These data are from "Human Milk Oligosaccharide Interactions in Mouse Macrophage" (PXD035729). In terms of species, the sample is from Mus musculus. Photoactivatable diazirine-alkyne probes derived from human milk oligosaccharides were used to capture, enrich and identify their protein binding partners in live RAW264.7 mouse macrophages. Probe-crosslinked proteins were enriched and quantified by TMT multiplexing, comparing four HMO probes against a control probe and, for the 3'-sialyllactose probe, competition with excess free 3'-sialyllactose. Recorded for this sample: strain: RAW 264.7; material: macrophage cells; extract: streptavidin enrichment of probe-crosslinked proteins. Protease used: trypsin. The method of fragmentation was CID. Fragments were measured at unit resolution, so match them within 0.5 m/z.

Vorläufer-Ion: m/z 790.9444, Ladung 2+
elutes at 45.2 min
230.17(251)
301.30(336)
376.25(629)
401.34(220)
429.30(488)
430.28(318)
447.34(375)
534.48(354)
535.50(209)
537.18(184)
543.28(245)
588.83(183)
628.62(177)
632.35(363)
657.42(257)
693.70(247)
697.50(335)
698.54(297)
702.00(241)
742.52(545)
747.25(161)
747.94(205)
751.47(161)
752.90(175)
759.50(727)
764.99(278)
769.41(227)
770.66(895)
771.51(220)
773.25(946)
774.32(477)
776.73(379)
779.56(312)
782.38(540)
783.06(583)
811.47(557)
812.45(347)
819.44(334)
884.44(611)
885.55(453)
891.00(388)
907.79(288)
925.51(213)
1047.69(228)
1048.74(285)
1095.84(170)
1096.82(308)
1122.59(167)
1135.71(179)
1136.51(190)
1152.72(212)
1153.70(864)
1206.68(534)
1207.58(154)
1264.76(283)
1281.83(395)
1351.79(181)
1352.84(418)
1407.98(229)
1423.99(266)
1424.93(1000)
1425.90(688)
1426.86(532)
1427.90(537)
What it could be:
1) [+229.1629]-AQGGNLNYSAK[+229.1629] (confidence 99%)
Modifications: a TMT 6/10/11-plex tag on the N-terminus and a TMT 6/10/11-plex tag on K11
Elemental formula: C63[13C]8H115N17[15N]2O21
Calculated monoisotopic mass: 1579.8724 Da
Precursor error: +1.2 ppm
Matched intensity: 23%
Backbone bonds with an ion: 9 of 10
From protein: Lysosomal dipeptide transporter MFSD1 (Mfsd1, Q9DC37)
Position in protein: 443-453
Taxon: Mus musculus
Stretches of unproven order: none
Annotated peaks: 301.30 [b1], 376.25 [y1], 401.34 [a2], 429.30 [b2], 447.34 [y2], 534.48 [y3], 543.28 [b4], 657.42 [b5], 697.50 [y4], 811.47 [y5], 812.45 [y5 M+1], 884.44 [b7], 1047.69 [b8], 1135.71 [y9-17], 1152.72 [y9]